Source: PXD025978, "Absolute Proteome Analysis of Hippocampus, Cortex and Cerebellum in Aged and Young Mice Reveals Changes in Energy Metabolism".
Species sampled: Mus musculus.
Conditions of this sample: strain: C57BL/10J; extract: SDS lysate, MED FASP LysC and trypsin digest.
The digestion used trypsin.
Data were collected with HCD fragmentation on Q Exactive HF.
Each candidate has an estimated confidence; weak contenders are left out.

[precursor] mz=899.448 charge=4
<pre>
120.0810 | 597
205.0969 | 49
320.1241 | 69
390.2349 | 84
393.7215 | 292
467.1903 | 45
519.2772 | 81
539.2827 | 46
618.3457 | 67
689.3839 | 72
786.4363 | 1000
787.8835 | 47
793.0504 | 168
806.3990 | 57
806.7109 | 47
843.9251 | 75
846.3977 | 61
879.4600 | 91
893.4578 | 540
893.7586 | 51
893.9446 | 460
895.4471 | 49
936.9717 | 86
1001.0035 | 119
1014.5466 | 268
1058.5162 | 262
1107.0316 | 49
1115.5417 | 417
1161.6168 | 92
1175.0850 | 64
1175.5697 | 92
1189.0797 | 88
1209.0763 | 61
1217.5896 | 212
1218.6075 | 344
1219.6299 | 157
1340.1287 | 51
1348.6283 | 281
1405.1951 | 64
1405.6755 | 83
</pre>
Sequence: AAMRETWLSENQRLVSQDNFGFDLPAVEAATK [firm]
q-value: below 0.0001
Taxon: Mus musculus
Peak annotations:
<pre>
120.0810 | 597 [imm(F)]
205.0969 | 49 [int FG]
320.1241 | 69 [int GFD]
390.2349 | 84 [y4]
393.7215 | 292 [y8²⁺]
467.1903 | 45 [int FGFD]
519.2772 | 81 [y5]
539.2827 | 46 [int PAVEAA]
618.3457 | 67 [y6]
689.3839 | 72 [y7]
786.4363 | 1000 [y8]
787.8835 | 47 [none]
793.0504 | 168 [b20³⁺]
806.3990 | 57 [none]
806.7109 | 47 [none]
843.9251 | 75 [b14²⁺]
846.3977 | 61 [b7]
879.4600 | 91 [none]
893.4578 | 540 [b15²⁺]
893.7586 | 51 [none]
893.9446 | 460 [none]
895.4471 | 49 [none]
936.9717 | 86 [b16²⁺]
1001.0035 | 119 [b17²⁺]
1014.5466 | 268 [y10]
1058.5162 | 262 [b18²⁺]
1107.0316 | 49 [b19-NH3²⁺]
1115.5417 | 417 [b19²⁺]
1161.6168 | 92 [y11]
1175.0850 | 64 [none]
1175.5697 | 92 [none]
1189.0797 | 88 [b20²⁺]
1209.0763 | 61 [b21-NH3²⁺]
1217.5896 | 212 [b21²⁺]
1218.6075 | 344 [none]
1219.6299 | 157 [none]
1340.1287 | 51 [b23-NH3²⁺]
1348.6283 | 281 [b23²⁺]
1405.1951 | 64 [none]
1405.6755 | 83 [none]
</pre>